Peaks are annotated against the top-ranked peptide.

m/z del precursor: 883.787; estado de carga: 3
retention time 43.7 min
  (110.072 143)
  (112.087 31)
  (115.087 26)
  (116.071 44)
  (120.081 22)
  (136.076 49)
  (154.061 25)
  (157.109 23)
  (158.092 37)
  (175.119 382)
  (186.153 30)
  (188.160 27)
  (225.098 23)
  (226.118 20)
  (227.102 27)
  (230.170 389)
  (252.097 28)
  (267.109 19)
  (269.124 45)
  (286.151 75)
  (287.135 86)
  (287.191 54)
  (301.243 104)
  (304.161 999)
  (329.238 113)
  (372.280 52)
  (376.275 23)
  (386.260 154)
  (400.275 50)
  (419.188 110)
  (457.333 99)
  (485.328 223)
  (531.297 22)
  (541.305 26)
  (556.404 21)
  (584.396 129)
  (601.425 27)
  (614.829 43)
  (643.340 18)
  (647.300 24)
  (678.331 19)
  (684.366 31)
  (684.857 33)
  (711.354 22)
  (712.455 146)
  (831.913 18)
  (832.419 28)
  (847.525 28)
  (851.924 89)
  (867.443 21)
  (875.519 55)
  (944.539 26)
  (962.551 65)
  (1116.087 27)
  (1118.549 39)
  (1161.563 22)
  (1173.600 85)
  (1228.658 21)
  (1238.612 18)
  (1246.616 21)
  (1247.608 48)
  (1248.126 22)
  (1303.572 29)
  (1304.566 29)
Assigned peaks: 175.12 y1+, 304.16 y2+, 419.19 y3+, 647.30 y5+, 711.35 y12++, 329.24 b1+, 386.26 b2+, 485.33 b3+, 584.40 b4+, 712.46 b5+, 875.52 b6+, 962.55 b7+, 1228.66 b9+, 614.83 b9++, 643.34 b10++, 831.91 b13++, 867.44 b14++, 1116.09 b18++, 1173.60 b19++, 157.11 y1-H2O+, 158.09 y1-NH3+, 286.15 y2-H2O+, 287.14 y2-NH3+, 1246.62 y10-NH3+, 944.54 b7-H2O+, 541.31 b8-H2O++, 684.86 b11-H2O++, 301.24 a1+, 457.33 a3+, 556.40 a4+, 847.53 a6+, 225.10 internal SH, 267.11 internal HE, 110.07 immonium H, 112.09 immonium R-NH3, 120.08 immonium F, 136.08 immonium Y, 230.17 cleaved tag, 832.42 b13++ iso1
Peptide: [TMT6plex]-VGVVQYSHEGTFEAIRLDDER
Estimated probability: 99%
Matched intensity: 82%
Bond coverage: 15 of 20
Protein's organism: Mus musculus

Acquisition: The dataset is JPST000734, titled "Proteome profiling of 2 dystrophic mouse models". The sample was obtained from Mus musculus. Recorded for this sample: strain: C57BL/6 background; material: tibialis anterior muscle; health: mixed: healthy and Duchenne muscular dystrophy models; multiplexed genotypes: wild type, mdx, mdx52 (3 mice each); fraction: IEF fraction 50. The digest was prepared with trypsin. These are HCD spectra acquired on Q Exactive.